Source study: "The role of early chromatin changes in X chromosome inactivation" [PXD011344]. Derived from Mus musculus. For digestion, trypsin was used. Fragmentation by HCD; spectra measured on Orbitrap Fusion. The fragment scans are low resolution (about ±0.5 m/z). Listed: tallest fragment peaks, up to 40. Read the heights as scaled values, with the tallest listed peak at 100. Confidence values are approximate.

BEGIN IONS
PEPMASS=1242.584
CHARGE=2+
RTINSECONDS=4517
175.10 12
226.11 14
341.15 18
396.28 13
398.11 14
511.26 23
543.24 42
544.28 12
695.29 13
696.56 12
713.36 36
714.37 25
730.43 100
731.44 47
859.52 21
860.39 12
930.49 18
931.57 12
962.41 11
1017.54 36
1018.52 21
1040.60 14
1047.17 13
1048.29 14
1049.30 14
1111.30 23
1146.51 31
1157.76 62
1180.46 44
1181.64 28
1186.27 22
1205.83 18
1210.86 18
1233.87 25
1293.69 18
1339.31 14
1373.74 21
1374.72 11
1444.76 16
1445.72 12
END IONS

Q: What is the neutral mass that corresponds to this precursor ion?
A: In daltons, 2483.153, from (m/z − 1.00728) × 2.

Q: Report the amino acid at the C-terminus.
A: Arginine, i.e. R.

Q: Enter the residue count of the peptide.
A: 23 amino acid residues.

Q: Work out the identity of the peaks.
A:
| m/z | ion |
|---|---|
| 175.10 | y1 +R |
| 730.43 | y6 |
| 859.52 | y7 +E |
| 930.49 | y8 +A |
| 1017.54 | y9 +S |
| 1146.51 | y10 +E |
| 1373.74 | y12 +NL |
| 1444.76 | y13 +A |
| 1157.76 | y21^2 |
| 1186.27 | y22^2 +G |
| 396.28 | b4 |
| 511.26 | b5 +D |
| 713.36 | b7 +SD |
| 1040.60 | b10 +PTE |
| 695.29 | b7-H2O |
| 1233.87 | precursor-H2O^2 |
| 731.44 | y6 iso1 |
| 860.39 | y7 iso1 |
| 931.57 | y8 iso1 |
| 1018.52 | y9 iso1 |
| 1374.72 | y12 iso1 |
| 1445.72 | y13 iso1 |

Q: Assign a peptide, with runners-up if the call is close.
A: LGPQDSDPTEANLESAEPELCIR
Probability correct: 0.99

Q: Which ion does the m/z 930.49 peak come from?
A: That peak, m/z 930.49, is y8: the last 8 residues (AEPELCIR), charge 1+.

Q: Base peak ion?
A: m/z 730.43 is due to y6, that is, the last 6 residues (PELCIR), charge 1+.

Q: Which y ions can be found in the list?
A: y1, y6, y7, y8, y9, y10, y12, y13, y21 and y22.

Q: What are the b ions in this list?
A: b4, b5, b7 and b10.